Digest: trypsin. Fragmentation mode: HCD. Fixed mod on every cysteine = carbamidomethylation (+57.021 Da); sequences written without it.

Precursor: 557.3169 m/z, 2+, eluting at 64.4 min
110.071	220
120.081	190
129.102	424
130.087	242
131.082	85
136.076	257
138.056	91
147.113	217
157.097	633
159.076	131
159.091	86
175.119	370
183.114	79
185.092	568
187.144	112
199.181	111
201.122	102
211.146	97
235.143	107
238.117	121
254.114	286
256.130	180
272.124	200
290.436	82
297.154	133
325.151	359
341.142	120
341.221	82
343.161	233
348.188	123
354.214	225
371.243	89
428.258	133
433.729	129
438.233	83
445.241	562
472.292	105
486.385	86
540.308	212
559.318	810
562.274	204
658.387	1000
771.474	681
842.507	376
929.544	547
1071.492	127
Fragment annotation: y1 175.119, y3 371.243, y4 472.292, y5 559.318, y6 658.387, y7 771.474, y8 842.507, y9 929.544, b2 185.092, b3 272.124, b4 343.161, y3-NH3 354.214, b3-H2O 254.114, b4-H2O 325.151, b5-H2O 438.233, a2 157.097, internal-SA-CO 131.082, internal-SA 159.076, internal-PSA-H2O 238.117, internal-PSA 256.130
Plausible peptides:
#1 SPSALVSTPVR (prob. 0.99)
Formula: C48H84N14O16 | Explained intensity: 62% | Specificity: one end was not made by the enzyme | Order not shown by the fragments: S1-P2, P9-V10